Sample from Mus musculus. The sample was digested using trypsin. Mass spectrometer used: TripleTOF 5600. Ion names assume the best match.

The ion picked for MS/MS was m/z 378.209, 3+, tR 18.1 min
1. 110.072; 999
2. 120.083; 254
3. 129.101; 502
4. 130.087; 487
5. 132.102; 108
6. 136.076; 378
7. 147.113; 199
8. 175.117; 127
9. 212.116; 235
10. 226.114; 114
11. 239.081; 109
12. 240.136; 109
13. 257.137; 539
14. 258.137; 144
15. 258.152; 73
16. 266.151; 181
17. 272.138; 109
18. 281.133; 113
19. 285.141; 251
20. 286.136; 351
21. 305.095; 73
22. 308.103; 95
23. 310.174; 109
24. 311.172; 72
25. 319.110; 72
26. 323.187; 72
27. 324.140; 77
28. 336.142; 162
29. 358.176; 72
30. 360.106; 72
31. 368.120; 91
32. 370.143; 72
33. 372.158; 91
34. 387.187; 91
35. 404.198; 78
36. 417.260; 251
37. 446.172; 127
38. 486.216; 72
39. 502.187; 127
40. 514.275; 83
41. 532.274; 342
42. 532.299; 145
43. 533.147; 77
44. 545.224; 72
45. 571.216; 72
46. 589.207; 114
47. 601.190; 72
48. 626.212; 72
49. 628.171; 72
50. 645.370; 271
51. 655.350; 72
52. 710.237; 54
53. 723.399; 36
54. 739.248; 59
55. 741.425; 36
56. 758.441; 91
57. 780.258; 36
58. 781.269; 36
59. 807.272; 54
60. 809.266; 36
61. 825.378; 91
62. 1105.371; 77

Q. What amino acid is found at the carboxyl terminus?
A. That is arginine (R).

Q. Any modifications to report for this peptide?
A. Yes, it bears oxidation on M3.

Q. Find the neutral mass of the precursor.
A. 1131.605 Da [(m/z − 1.00728) × 3].

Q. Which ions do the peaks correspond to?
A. 175.12 (y1+ +R); 417.26 (y3+ +KN); 532.27 (y4+ +D); 645.37 (y5+ +L); 323.19 (y5++); 758.44 (y6+ +L); 272.14 (y2-NH3+); 514.28 (y4-H2O+); 258.14 (y4-NH3++); 741.43 (y6-NH3+)

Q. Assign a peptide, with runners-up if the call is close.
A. LNM[Oxidation]LLDKNR, probability 95%

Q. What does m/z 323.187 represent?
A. m/z 323.187 corresponds to y5++, i.e. the last 5 residues (LDKNR), charge 2+.

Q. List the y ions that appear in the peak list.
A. y1, y3, y4, y5 and y6.

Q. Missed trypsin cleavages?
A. No cut occurred after K7, so the count is 1.

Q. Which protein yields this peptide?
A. Coiled-coil domain-containing protein 40 (Ccdc40, Q8BI79), residues 893 to 901.